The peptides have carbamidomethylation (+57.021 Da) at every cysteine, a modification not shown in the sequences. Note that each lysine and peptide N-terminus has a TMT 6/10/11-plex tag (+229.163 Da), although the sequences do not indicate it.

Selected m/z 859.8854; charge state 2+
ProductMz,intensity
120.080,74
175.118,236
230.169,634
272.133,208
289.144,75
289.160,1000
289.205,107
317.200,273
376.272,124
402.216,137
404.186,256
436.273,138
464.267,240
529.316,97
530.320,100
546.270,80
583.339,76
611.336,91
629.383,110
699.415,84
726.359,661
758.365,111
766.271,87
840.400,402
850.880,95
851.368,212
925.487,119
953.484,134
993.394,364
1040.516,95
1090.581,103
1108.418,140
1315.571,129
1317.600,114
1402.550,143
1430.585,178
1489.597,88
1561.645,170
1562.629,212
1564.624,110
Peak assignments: 175.118 is y_1; 289.160 is y_2; 404.186 is y_3; 766.271 is y_6; 993.394 is y_8; 1108.418 is y_9; 1402.550 is y_11; 317.200 is b_1; 464.267 is b_2; 611.336 is b_3; 726.359 is b_4; 840.400 is b_5; 953.484 is b_6; 1040.516 is b_7; 1315.571 is b_9; 1430.585 is b_10; 272.133 is y_2-17; 289.205 is a_1; 436.273 is a_2; 583.339 is a_3; 925.487 is a_6; 850.880 is prec-18^2+; 851.368 is prec-17^2+; 120.080 is imm. F; 230.169 is cleaved tag
Possible identities:
1. SFFDNISCDDNR [99%]
Mass error: -0.4 ppm
Cleavages seen: 10 of 11
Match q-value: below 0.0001
Measured neutral mass: 1717.756 Da
Order not shown by the fragments: C8-D9

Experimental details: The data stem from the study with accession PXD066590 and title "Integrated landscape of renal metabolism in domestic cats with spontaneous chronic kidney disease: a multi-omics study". The sample material stems from Felis catus. Proteins were cut into peptides with trypsin. The measurements were made on Orbitrap Fusion Lumos.